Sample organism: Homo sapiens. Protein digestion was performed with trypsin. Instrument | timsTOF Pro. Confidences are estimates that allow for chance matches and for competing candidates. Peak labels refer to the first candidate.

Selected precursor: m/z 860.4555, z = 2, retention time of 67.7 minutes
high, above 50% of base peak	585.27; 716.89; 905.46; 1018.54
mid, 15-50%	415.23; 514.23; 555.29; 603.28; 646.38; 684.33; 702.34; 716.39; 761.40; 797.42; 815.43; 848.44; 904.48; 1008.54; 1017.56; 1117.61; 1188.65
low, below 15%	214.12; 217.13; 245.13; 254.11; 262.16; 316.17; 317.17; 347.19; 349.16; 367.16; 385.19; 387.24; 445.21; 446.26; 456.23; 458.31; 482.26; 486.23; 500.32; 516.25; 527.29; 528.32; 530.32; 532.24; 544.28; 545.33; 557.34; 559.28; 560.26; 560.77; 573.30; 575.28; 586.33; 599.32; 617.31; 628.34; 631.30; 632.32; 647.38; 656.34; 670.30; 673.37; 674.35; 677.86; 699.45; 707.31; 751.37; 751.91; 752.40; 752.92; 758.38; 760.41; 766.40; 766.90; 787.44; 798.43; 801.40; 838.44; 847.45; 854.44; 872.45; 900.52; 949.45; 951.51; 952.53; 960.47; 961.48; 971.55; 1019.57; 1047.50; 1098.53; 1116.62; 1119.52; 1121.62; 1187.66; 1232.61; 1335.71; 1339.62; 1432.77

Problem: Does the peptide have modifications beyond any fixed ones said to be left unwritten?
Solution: Yes. The peptide carries the following: deamidation on N11.

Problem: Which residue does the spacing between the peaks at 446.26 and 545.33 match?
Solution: The distance between the peaks is 99.07, which fits the residue mass of valine (V), 99.07.

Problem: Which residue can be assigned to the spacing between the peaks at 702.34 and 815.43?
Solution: gap=113.09; residue=leucine or isoleucine (L/I); residue mass=113.08

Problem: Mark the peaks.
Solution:
- 905.46: y(9)
- 1018.54: y(10)
- 716.89: y(14)²⁺
- 585.27: b(6)-H2O
- 684.33: b(7)-H2O
- 603.28: b(6)
- 1117.61: y(11)
- 702.34: b(7)
- 415.23: internal-PFAV
- 848.44: y(8)
- 761.40: y(7)
- 646.38: y(6)
- 514.23: b(5)-H2O
- 815.43: b(8)
- 797.42: b(8)-H2O
- 1188.65: y(12)
- 316.17: internal-APF
- 528.32: internal-PFAVI
- 446.26: y(4)
- 545.33: y(5)
- 854.44: b(9)-H2O
- 752.40: y(15)²⁺
- 532.24: b(5)
- 674.35: a(7)
- 872.45: b(9)
- 245.13: internal-PF
- 347.19: y(3)
- 1335.71: y(13)
- 217.13: internal-PF-CO
- 787.44: a(8)
- 367.16: b(4)-H2O
- 575.28: a(6)
- 1432.77: y(14)

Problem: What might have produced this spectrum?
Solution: ESAPFAVIGSN[+0.9840]TVVEAK
P(correct): 0.98